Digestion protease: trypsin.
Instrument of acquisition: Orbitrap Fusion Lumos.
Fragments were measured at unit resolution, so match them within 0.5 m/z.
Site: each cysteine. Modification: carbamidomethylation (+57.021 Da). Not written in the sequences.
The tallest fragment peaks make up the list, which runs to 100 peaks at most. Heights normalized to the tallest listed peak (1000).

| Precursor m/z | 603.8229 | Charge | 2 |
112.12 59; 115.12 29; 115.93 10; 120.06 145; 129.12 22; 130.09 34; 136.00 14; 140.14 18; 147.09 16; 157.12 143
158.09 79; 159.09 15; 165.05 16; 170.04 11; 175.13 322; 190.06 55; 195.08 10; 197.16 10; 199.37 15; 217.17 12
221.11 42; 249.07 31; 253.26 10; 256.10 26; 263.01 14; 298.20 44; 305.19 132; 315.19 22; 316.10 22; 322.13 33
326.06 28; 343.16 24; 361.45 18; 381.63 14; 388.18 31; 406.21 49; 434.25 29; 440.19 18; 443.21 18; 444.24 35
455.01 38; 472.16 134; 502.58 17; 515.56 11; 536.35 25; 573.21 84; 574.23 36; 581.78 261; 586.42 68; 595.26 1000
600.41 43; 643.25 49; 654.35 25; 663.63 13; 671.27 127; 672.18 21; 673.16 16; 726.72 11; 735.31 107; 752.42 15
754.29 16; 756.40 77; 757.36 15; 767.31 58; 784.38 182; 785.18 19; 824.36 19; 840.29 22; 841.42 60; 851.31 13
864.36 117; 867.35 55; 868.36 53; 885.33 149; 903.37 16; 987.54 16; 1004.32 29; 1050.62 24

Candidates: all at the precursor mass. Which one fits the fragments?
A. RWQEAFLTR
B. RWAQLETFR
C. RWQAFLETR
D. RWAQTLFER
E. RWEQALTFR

E, namely RWEQALTFR.

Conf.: near certain
Fragment ions:
  175.13 y1
  784.38 b6
  885.33 b7
  120.06 imm(F)
  157.12 y1-H2O
  472.16 b3
  305.19 y2-NH3
  671.27 b5
  864.36 y7
  735.31 y6
  756.40 a6
  767.31 b6-NH3
  867.35 b7-H2O
  643.25 a5
  406.21 y3-NH3
  444.24 a3
  322.13 y2
  326.06 b2-NH3
  654.35 b5-NH3
  536.35 y4
  343.16 b2
  1050.62 y8
  315.19 a2
  129.12 a1
  672.18 b5 iso1